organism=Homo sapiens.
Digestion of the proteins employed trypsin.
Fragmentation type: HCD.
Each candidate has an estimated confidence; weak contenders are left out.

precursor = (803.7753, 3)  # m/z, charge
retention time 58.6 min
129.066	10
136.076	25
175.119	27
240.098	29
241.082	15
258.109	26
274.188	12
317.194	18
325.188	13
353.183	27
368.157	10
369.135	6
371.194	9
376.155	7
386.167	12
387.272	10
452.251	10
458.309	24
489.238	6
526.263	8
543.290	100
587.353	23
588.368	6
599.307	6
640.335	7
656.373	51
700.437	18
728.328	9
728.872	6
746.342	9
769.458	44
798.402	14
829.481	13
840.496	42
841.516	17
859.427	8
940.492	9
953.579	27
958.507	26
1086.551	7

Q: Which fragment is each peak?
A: 175.119: y1+; 317.194: y3+; 543.290: y5+; 656.373: y6+; 769.458: y7+; 840.496: y8+; 953.579: y9+; 258.109: b2+; 371.194: b3+; 599.307: b5+; 746.342: b6+; 859.427: b7+; 1086.551: b9+; 526.263: y5-NH3+; 240.098: b2-H2O+; 241.082: b2-NH3+; 353.183: b3-H2O+; 452.251: b4-H2O+; 728.328: b6-H2O+; 940.492: b8-H2O+; 368.157: internal-QEQ-H2O; 376.155: internal-VEM[Oxidation]; 386.167: internal-QEQ; 489.238: internal-IVEM[Oxidation]

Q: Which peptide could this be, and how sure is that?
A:
- EQIVEM[Oxidation]LVQEQLLAILPEAAR - 99%